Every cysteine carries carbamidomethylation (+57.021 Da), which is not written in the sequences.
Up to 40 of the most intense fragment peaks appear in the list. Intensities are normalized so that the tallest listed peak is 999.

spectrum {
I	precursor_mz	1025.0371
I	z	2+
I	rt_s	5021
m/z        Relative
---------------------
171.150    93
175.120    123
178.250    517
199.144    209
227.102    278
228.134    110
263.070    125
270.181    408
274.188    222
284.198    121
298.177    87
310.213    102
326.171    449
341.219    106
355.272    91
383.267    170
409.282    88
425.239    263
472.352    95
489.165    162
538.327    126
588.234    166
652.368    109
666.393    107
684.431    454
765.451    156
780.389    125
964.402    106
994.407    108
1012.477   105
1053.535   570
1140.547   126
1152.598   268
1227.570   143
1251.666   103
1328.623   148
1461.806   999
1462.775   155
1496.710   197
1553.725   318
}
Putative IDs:
1) VVALLGPATSGATMAAATM[Oxidation]ATK (probable)
PTMs: oxidation on M19; Elemental formula: C87H153N23O29S2; Mass error: -2.4 ppm; Share of listed intensity explained: 28%; Bond coverage: 10 of 21; Precursor neutral mass: 2048.060 Da; Stretches of unproven order: P7-A8, G11-A12, T13-M14, A15-K22
Assignments:
| m/z | ion |
|---|---|
| 780.389 | y8 |
| 1012.477 | y10 |
| 1140.547 | y12 |
| 1227.570 | y13 |
| 1328.623 | y14 |
| 1496.710 | y16 |
| 1553.725 | y17 |
| 199.144 | b2 |
| 270.181 | b3 |
| 383.267 | b4 |
| 1251.666 | b14-H2O |
| 171.150 | a2 |
| 355.272 | a4 |
| 284.198 | internal VAL |

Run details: This one is from Moorella thermoacetica ATCC 39073. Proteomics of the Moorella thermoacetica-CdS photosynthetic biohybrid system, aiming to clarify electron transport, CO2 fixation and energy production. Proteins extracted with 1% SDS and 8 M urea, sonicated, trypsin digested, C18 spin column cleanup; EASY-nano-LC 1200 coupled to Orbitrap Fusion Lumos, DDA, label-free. Conditions of this sample: strain: ATCC 39073. Proteins were digested with trypsin. The fragmentation method was HCD, and the measurements were made on Orbitrap Fusion Lumos.